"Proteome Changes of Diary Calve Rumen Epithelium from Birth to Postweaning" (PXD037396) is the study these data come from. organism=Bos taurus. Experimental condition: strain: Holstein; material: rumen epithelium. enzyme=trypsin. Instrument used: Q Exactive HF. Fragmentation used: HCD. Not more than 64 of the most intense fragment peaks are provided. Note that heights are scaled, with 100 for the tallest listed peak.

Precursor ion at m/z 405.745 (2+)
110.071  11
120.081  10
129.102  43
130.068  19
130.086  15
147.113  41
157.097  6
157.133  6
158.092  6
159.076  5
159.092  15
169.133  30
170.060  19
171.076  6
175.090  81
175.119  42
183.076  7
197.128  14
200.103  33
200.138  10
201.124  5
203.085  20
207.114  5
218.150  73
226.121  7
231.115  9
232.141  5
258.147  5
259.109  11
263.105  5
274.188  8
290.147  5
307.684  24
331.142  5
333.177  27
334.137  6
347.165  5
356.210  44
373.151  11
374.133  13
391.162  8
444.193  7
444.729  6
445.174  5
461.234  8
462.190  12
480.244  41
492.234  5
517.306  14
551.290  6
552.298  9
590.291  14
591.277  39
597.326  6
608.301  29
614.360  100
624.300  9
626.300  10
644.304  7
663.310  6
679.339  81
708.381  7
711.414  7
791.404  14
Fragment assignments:
614.360  y6
356.210  y7^2+
175.119  y1
169.133  a2
307.684  y6^2+
197.128  b2
517.306  y5
711.414  y7
158.092  y1-17
Candidate: VPPASALR
Match confidence: 75%
Alternatives: VPPAALSR 20%
Another sequence also explains some of the peaks.
Precursor neutral mass: 809.475 Da
Probable co-eluting peptide: MAQFDAK, charge 2, m/z 405.69; its peaks: y1 147.113, b2 203.085, y2 218.150, b3 331.142, y3 333.177, y4 480.244, y5 608.301, y6 679.339